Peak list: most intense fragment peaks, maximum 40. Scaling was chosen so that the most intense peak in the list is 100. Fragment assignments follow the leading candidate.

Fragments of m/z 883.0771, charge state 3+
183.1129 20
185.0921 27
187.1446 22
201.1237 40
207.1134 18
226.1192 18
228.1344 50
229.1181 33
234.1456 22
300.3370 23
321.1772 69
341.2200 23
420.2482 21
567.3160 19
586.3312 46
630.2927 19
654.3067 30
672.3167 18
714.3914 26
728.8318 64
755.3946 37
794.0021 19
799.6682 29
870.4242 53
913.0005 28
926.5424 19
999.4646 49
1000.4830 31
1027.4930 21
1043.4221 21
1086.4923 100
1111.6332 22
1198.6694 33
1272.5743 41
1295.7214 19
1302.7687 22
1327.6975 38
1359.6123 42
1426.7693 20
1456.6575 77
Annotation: 234.1456: y2 +SK, 321.1772: y3 +S, 420.2482: y4 +V, 567.3160: y5 +F, 755.3946: y7 +ST, 870.4242: y8 +D, 999.4646: y9 +E, 1086.4923: y10 +S, 1272.5743: y11 +W, 1359.6123: y12 +S, 1456.6575: y13 +P, 728.8318: y13 2+, 229.1181: b2 +EV, 672.3167: b6, 654.3067: b6-H2O, 201.1237: a2, 185.0921: internal-PS, 228.1344: internal-LN
Peptide call: EVLNDTWVSFPSWSEDSTFVSSK
Probability correct: 99%
Modified residues: none; Formula: C120H171N27O41; Calculated monoisotopic mass: 2646.2126 Da; Mass error: -1.2 ppm; Share of listed intensity explained: 60%; Cleavages seen: 13 of 22; Residues whose order the peaks leave open: E1-V2, L3-T6, W7-F10, S17-T18, S22-K23

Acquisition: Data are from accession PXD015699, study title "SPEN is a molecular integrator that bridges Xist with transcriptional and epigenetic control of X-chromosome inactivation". The sample was sourced from Mus musculus. Sample details: material: nuclear extract; extract: GFP-trap immunoprecipitate. The digesting enzyme was trypsin. The measurements used Q Exactive HF-X as the mass spectrometer and HCD for fragmentation.